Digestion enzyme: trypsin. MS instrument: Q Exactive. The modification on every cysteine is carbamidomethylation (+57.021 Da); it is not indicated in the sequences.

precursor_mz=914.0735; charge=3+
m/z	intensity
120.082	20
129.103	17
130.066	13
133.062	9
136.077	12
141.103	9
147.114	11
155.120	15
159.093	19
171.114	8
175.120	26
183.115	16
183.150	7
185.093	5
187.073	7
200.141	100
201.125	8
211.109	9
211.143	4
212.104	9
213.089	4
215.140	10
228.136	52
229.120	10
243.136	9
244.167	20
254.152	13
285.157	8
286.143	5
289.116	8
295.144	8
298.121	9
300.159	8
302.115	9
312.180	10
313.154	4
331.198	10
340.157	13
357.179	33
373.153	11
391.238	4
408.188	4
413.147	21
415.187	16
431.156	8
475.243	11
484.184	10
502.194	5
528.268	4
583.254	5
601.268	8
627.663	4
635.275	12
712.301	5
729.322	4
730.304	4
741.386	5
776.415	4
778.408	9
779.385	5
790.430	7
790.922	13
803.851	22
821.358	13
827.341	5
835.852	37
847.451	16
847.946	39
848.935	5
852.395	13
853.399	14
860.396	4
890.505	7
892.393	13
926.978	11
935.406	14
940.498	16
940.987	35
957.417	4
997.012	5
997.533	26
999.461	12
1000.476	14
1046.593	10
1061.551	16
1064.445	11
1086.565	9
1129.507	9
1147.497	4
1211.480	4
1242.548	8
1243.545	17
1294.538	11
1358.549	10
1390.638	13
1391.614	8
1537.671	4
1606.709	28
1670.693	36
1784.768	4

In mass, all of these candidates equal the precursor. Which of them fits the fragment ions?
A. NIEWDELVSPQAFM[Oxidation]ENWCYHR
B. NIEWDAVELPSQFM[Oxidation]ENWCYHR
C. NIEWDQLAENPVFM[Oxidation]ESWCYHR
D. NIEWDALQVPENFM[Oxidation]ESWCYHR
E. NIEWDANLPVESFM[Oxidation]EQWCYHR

Candidate B. b and y ions with a match: 12 for A, 15 for B, 7 for C, 8 for D and 10 for E.

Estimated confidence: 99%
Fragment matches: a2 200.141; b2 228.136; y12(2+) 835.852; y12 1670.693; b3 357.179; y1 175.120; y12-64(2+) 803.851; int EWD-18 413.147; Imm-F 120.082; Imm-W 159.093; int DAVE 415.187; y6 935.406; y5 821.358; y13(2+) 892.393; y4 635.275; Imm-Y 136.077; int WDA 373.153; y3 475.243; y7 1064.445; y2 312.180; y9 1358.549; b2-17 211.109; int PSQ-18 295.144; int EWD 431.156; int AVE 300.159; y12-17(2+) 827.341; int EWDA 502.194; b6-17 712.301; int DAV 286.143; b6 729.322; y13-64(2+) 860.396; y8 1211.480; int PSQ 313.154